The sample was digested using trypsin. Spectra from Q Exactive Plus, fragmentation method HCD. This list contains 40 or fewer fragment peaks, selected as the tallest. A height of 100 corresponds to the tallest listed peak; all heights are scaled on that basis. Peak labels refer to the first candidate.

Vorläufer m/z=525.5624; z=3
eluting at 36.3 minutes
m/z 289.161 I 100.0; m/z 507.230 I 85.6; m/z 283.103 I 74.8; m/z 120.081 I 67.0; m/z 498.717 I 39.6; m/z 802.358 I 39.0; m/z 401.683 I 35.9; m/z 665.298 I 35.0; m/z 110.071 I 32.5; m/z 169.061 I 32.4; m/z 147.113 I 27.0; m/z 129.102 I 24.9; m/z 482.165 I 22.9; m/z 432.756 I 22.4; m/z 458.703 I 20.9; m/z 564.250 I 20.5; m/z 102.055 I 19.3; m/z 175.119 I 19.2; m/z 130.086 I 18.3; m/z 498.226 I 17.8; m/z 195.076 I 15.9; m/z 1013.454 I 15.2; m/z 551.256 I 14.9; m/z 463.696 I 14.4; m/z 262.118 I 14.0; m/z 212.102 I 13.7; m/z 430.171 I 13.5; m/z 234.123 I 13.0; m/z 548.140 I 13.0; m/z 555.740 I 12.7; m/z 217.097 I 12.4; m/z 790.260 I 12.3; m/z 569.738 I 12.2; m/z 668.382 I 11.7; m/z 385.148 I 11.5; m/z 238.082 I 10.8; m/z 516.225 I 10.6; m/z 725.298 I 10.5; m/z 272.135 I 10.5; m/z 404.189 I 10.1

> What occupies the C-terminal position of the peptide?
R = arginine.

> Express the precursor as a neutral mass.
With 1.00728 as the proton mass, (m/z − 1.00728) × 3 = 1573.665 Da.

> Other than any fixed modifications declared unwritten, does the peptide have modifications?
Modifications to report: none.

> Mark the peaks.
mz,ion
102.055,a1
110.071,imm H
120.081,imm F
169.061,b2-H2O
175.119,y1
212.102,int. NP
234.123,int. NF-CO
262.118,int. NF
272.135,y2-NH3
283.103,b3-H2O
289.161,y2
401.683,y6++
404.189,y3
430.171,b4-H2O
458.703,y7++
498.226,y8-H2O++
498.717,y8-NH3++
507.230,y8++
551.256,y4
555.740,y9-NH3++
564.250,y9++
665.298,y5
725.298,int. PNHNFD
802.358,y6
1013.454,y8

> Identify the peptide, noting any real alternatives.
EGNFNPNHNFDNR
P(correct): 99%

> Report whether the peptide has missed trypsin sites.
None were missed.